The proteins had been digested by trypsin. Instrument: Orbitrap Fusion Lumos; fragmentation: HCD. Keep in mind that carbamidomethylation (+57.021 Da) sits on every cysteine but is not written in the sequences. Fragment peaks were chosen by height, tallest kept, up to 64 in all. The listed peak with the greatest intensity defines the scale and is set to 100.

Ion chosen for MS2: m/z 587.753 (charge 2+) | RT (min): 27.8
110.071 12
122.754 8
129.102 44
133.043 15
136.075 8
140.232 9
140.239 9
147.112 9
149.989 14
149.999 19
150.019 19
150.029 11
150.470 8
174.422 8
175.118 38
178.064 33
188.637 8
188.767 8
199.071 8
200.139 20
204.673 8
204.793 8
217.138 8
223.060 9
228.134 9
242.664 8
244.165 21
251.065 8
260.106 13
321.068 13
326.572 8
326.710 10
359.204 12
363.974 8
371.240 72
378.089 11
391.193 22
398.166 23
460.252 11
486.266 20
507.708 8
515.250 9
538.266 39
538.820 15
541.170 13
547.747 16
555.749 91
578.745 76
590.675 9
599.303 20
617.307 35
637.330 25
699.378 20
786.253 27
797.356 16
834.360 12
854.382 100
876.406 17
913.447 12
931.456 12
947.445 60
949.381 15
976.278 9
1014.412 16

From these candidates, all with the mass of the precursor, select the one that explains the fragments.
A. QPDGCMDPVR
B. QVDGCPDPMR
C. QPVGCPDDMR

Option A: QPDGCMDPVR.

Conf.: very strong, 99%
What each peak is: C(cam) immonium at 133.04, y1 at 175.12, y3 at 371.24, b4 at 398.17, y4 at 486.27, b5-NH3 at 541.17, precursor-H2O^2+ at 578.75, y5 at 617.31, b7-H2O at 786.25, y7 at 834.36, y8 at 949.38